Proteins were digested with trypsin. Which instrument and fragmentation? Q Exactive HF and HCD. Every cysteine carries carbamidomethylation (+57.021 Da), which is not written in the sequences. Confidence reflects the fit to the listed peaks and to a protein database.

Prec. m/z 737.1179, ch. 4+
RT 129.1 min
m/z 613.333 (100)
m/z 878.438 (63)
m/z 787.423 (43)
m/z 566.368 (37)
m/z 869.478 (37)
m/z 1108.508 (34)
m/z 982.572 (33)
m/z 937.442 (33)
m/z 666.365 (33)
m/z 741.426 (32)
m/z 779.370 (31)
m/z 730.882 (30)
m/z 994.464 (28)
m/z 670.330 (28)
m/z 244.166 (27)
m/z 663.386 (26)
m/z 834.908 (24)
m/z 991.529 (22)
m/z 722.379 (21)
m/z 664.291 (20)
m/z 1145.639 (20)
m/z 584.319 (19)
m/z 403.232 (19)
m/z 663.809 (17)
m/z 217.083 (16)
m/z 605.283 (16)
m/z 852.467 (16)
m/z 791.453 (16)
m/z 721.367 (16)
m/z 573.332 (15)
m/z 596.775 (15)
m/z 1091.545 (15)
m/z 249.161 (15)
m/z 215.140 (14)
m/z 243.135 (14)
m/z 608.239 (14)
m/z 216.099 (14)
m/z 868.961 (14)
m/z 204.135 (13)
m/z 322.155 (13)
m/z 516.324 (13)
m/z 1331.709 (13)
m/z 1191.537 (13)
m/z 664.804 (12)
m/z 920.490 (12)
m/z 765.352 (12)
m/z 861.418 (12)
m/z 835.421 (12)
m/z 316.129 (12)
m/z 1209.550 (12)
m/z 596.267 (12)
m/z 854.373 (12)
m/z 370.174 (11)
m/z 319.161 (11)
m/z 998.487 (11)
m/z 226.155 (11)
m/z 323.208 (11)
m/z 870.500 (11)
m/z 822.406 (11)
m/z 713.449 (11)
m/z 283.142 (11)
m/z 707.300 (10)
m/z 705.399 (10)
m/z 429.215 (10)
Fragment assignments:
y2 +PK: 244.166
y6: 613.333
y7 +K: 741.426
y8 +Q: 869.478
y9 +L: 982.572
y10 +Y: 1145.639
y11 +W: 1331.709
y11++: 666.365
y12++ +E: 730.882
y13++ +L: 787.423
y14++ +Y: 868.961
b9: 937.442
b10 +G: 994.464
b11 +N: 1108.508
b12 +T: 1209.550
b12++: 605.283
y2-H2O: 226.155
y8-NH3: 852.467
y12-NH3++: 722.379
b7-H2O: 721.367
b8-H2O: 822.406
b12-H2O: 1191.537
b12-H2O++: 596.267
b12-NH3++: 596.775
int LE-CO: 215.140
int SQ: 216.099
int LE: 243.135
int PGQ: 283.142
int EW: 316.129
int PGQS: 370.174
int LEW: 429.215
Hits: {"SSQSIVHTN(-17.03)GNTYLEWYLQKPGQSPK": "55%", "SSQ(-17.03)SIVHTNGNTYLEWYLQKPGQSPK": "10%", "SSQSIVHTNGN(-17.03)TYLEWYLQKPGQSPK": "5%"}
Same sequence; the site is what is uncertain.
Neutral mass: 2944.442 Da